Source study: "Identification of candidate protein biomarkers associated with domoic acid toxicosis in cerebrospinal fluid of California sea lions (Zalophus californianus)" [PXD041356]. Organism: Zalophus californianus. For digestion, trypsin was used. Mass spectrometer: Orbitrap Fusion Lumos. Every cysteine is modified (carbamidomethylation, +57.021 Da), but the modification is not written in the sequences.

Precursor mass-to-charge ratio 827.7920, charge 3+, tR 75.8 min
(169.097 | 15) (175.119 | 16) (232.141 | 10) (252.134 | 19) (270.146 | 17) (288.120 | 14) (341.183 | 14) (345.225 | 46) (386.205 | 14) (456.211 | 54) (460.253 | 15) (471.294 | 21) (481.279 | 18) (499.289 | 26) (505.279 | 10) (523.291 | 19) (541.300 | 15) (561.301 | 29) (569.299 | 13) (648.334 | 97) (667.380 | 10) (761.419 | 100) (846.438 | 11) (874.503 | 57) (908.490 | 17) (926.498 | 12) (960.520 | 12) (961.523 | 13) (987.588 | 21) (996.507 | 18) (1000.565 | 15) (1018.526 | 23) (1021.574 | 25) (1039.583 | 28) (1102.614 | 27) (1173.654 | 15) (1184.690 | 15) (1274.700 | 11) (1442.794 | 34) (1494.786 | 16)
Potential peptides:
  LGASGLPATASLPATADLLLSTDLGR [99%]
Modifications: none; Error: +2.2 ppm; Share of listed intensity explained: 86%; Bonds covered: 17 of 25; Neutral mass: 2480.354 Da; Stretches of unproven order: L1-G5, P7-A8, T9-S11, P13-A14
Peak identities:
(169.097 | 15)(internal PA) (175.119 | 16)(y1) (232.141 | 10)(y2) (252.134 | 19)(internal PAT-H2O) (270.146 | 17)(internal PAT) (288.120 | 14)(internal TAD) (341.183 | 14)(internal PATA) (345.225 | 46)(y3) (386.205 | 14)(b5) (456.211 | 54)(internal PATAD) (460.253 | 15)(y4) (471.294 | 21)(a6) (481.279 | 18)(b6-H2O) (499.289 | 26)(b6) (505.279 | 10)(n/a) (523.291 | 19)(n/a) (541.300 | 15)(internal PATASL) (561.301 | 29)(y5) (569.299 | 13)(internal PATADL) (648.334 | 97)(y6) (667.380 | 10)(b8) (761.419 | 100)(y7) (846.438 | 11)(n/a) (874.503 | 57)(y8) (908.490 | 17)(b11-H2O) (926.498 | 12)(b11) (960.520 | 12)(n/a) (961.523 | 13)(n/a) (987.588 | 21)(y9) (996.507 | 18)(n/a) (1000.565 | 15)(n/a) (1018.526 | 23)(n/a) (1021.574 | 25)(b12-H2O) (1039.583 | 28)(b12) (1102.614 | 27)(y10) (1173.654 | 15)(y11) (1184.690 | 15)(n/a) (1274.700 | 11)(y12) (1442.794 | 34)(y14) (1494.786 | 16)(b17)